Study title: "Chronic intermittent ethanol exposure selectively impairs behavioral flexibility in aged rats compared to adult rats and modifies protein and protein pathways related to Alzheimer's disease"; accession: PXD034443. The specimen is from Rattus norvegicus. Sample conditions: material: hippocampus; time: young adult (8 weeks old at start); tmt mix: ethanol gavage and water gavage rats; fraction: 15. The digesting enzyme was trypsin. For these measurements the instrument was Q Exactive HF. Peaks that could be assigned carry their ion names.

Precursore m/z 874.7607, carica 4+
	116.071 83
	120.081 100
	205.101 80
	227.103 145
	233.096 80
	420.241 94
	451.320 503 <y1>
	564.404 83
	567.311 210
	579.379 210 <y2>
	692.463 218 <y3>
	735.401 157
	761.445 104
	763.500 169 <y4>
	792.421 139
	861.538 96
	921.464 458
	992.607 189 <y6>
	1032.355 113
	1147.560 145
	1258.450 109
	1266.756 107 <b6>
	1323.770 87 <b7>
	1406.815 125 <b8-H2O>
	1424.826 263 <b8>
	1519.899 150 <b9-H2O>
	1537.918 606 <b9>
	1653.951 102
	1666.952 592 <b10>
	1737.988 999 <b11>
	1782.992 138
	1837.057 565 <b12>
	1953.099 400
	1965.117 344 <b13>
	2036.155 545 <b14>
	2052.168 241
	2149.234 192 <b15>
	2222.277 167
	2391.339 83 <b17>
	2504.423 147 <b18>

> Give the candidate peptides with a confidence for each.
1. (tmtpro)-TK(tmtpro)EEVAGTLEAVQAIQNITQALQK(tmtpro) 0.99